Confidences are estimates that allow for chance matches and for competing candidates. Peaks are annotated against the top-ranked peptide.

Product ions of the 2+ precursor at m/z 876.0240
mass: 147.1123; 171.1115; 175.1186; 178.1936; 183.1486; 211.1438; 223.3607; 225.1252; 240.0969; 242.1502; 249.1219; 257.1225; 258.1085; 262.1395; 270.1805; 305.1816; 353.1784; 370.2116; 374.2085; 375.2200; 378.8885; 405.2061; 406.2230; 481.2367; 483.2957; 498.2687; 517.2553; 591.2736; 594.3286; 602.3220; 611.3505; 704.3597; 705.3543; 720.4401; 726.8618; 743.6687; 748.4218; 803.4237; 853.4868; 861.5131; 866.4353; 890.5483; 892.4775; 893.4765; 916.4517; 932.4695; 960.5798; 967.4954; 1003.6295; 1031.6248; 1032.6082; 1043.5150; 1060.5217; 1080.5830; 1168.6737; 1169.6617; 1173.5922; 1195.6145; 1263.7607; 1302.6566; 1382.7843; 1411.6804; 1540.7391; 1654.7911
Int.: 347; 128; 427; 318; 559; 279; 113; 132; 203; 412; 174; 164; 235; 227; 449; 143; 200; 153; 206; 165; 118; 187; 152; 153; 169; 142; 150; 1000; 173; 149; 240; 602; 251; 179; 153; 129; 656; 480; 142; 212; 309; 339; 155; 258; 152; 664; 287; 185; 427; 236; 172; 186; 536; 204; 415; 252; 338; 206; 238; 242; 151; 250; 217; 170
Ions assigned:
147.1123  y1
262.1395  y2
375.2200  y3
748.4218  y6
861.5131  y7
960.5798  y8
1031.6248  y9
1168.6737  y10
1382.7843  y12
270.1805  b3
720.4401  b7
890.5483  b9
1003.6295  b10
1263.7607  b12
374.2085  int LPY
602.3220  int PYLLD
Ranking:
#1 GVLVTLHAVLPYLLDK - 98%
Mods: none
Elemental formula: C84H139N19O21
Precursor mass error: -3.3 ppm
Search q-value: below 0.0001
Organism: Homo sapiens
Order taken from the database: G1-L3, T5-L6, P11-Y12

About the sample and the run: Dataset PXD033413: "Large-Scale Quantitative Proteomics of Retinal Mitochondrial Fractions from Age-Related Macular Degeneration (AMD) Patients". In terms of species, the sample is from Homo sapiens. Recorded for this sample: material: retinal pigment epithelium, organelle-enriched fraction; clinical group: early AMD (Minnesota Grading System stage 2). Protease: trypsin. The instrument in this experiment was Orbitrap Fusion Lumos.